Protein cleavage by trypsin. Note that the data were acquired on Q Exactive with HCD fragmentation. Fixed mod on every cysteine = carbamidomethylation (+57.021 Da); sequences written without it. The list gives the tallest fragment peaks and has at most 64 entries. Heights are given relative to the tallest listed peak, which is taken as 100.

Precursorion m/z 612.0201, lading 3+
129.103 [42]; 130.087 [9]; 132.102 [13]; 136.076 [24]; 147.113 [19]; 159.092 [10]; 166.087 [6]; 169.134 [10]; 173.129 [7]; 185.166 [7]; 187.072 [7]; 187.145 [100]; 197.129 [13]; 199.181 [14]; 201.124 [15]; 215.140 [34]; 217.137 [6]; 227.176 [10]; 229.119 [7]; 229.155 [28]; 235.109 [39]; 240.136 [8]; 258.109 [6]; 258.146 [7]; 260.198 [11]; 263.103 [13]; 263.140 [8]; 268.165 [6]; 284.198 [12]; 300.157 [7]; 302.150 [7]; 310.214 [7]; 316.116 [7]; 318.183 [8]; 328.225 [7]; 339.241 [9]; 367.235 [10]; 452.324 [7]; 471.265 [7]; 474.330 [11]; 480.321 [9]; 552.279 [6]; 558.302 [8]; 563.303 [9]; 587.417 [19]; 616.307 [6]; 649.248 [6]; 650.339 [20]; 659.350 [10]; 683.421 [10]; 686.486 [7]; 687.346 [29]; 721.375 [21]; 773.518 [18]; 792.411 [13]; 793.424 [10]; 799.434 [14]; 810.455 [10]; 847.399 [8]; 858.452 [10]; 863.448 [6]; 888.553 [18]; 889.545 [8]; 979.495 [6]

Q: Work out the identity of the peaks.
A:
- y_1, 147.113
- y_2, 260.198
- y_3++, 187.145
- y_4, 474.330
- y_5, 587.417
- y_6, 686.486
- y_7, 773.518
- y_8, 888.553
- y_14++, 810.455
- b_2, 215.140
- b_3, 328.225
- b_7, 799.434
- y_1-H2O, 129.103
- y_1-NH3, 130.087
- y_4-NH3++, 229.155
- b_2-H2O, 197.129
- b_3-H2O, 310.214

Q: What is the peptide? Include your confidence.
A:
1) TIIKDNNFDSVITLIK [99%]